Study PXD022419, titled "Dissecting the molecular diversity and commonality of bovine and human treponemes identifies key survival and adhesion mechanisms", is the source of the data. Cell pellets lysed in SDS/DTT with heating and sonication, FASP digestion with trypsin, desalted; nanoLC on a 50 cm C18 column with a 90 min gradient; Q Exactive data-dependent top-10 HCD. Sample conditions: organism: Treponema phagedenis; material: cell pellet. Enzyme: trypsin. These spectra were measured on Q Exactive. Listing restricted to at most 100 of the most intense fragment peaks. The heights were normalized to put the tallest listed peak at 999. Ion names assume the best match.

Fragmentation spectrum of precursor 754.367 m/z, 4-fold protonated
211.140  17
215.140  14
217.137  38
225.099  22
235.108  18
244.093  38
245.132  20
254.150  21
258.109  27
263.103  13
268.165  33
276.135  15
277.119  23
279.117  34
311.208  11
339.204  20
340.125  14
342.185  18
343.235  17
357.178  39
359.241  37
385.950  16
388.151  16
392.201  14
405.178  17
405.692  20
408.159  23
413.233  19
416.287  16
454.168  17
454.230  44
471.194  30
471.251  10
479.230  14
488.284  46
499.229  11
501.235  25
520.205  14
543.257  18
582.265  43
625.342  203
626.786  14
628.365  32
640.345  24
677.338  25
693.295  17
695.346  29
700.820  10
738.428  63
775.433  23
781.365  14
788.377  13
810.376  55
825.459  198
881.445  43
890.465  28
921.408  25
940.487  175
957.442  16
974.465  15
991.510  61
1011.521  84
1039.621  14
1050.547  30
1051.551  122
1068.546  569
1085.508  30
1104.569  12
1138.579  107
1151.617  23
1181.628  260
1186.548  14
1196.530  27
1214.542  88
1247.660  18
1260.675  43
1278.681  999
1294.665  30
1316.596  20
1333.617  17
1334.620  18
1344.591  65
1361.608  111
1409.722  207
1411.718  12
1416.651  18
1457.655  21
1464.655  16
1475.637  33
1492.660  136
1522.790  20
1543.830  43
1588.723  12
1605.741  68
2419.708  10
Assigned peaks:
359.241	y3 +AIR
488.284	y4 +E
625.342	y5 +H
738.428	y6 +I
825.459	y7 +S
413.233	y7(2+)
940.487	y8 +D
1011.521	y9 +A
1068.546	y10 +G
1181.628	y11 +L
1278.681	y12 +P
1409.722	y13 +M
225.099	b2 +HS
340.125	b3 +D
454.168	b4 +N
582.265	b5 +K
695.346	b6 +I
810.376	b7 +D
405.692	b7(2+)
957.442	b8 +F
479.230	b8(2+)
1085.508	b9 +Q
543.257	b9(2+)
1214.542	b10 +E
1361.608	b11 +F
1492.660	b12 +M
1605.741	b13 +I
1260.675	y12-H2O
677.338	b6-H2O
1196.530	b10-H2O
1344.591	b11-NH3
1475.637	b12-NH3
1588.723	b13-NH3
1186.548	b21-H2O(2+)
1333.617	a11
1464.655	a12
217.137	internal-MI-CO
235.108	internal-DF-CO
244.093	internal-GAD
245.132	internal-MI
258.109	internal-QE
263.103	internal-DF
268.165	internal-PLG
276.135	internal-FQ
277.119	internal-EF
279.117	internal-FM
339.204	internal-PLGA
342.185	internal-IMP
357.178	internal-LGAD
392.201	internal-FMI
405.178	internal-FQE
408.159	internal-EFM
454.230	internal-PLGAD
520.205	internal-DFQE
1334.620	a11 13C
Peptide matches:
#1 HSDNKIDFQEFMIMPLGADSIHEAIR | firm
Modified residues: none | Chemical formula: C132H204N36O41S2 | Calculated monoisotopic mass: 3013.4426 Da | Matched intensity: 81% | Bond coverage: 22 of 25 | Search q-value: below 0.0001 | Source protein: Enolase (eno, A0AAE6M6D2) | Protein positions: 155-180 | Precursor neutral mass: 3013.439 Da | Residues the ladder does not order: H1-S2, A24-R26